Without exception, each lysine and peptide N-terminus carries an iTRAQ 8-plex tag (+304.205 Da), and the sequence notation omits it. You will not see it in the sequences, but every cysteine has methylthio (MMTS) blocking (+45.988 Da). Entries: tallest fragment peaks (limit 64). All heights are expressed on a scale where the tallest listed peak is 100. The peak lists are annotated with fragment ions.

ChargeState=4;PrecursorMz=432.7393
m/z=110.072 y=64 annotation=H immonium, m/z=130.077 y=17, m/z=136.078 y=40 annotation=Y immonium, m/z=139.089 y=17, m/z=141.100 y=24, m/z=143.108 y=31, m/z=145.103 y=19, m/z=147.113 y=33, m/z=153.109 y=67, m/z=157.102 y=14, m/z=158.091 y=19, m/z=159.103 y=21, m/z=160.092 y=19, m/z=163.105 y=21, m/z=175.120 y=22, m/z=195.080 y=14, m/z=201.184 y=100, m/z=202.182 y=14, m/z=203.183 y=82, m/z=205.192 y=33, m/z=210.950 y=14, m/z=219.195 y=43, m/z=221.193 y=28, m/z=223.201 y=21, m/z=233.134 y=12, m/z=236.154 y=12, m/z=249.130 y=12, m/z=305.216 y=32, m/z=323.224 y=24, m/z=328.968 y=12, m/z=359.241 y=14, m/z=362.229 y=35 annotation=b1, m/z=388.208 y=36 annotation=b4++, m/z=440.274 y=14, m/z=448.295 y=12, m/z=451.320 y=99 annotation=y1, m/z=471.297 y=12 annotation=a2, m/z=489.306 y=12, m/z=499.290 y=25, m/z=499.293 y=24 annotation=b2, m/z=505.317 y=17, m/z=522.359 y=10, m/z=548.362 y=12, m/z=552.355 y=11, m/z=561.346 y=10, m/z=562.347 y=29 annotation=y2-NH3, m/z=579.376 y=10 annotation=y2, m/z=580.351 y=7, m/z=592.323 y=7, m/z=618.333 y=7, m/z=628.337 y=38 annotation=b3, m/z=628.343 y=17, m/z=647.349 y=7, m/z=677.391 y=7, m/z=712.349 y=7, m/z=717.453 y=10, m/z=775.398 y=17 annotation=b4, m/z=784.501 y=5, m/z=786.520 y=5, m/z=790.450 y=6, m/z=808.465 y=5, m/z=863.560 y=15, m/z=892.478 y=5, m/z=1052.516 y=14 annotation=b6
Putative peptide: GHEFYNPQK
ID confidence: very high, 99%
Modified residues: only the fixed ones
Chemical formula: C65[13C]14H118N20[15N]2O21
Calculated mass: 1726.9252 Da
Intensity explained: 29%
Backbone bonds with an ion: 7 of 8
Species: Homo sapiens
Observed mass: 1726.928 Da

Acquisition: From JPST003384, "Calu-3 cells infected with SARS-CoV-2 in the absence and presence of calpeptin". The sample derives from Homo sapiens. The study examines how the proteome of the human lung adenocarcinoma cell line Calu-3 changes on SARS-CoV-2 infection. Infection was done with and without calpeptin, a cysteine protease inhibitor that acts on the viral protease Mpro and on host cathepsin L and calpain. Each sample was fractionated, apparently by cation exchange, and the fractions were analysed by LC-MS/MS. The protease here was trypsin. Mass spectrometer used: TripleTOF 5600.